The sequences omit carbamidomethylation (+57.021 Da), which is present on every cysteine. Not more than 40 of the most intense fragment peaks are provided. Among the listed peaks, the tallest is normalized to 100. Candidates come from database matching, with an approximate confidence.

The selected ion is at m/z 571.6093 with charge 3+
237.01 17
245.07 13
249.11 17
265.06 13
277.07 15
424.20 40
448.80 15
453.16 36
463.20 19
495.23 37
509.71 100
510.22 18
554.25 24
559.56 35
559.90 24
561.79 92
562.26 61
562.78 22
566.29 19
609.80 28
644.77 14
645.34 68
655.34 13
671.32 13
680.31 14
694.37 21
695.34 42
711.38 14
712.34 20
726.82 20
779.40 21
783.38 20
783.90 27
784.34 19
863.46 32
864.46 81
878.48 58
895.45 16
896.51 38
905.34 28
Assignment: EHPVPESEIQ[Deamidated]AAYNK
Probability correct: 0.98
Elemental formula: C75H113N19O27
Calculated mass: 1711.8053 Da
Mass error: +0.4 ppm
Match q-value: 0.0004
Protein: peptidylprolyl isomerase (BAE30_05410, A0A1E7YXN6)
Residues: 105-119
Protein's organism: Acidithiobacillus caldus
Fragment assignments: 249.11 = b2-H2O, 424.20 = y3, 453.16 = b8²⁺, 463.20 = b4, 495.23 = y4, 509.71 = b9²⁺, 566.29 = y5, 609.80 = b11²⁺, 645.34 = b12²⁺, 671.32 = b6-H2O, 695.34 = y6, 726.82 = b13²⁺, 905.34 = b8

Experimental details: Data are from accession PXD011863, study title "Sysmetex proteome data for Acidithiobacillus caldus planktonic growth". The sample originates from Acidithiobacillus caldus. Experimental condition: material: planktonic cells. For digestion, trypsin was used. Acquired on LTQ Orbitrap Elite. Fragment masses are of low resolution, good to about 0.5 m/z.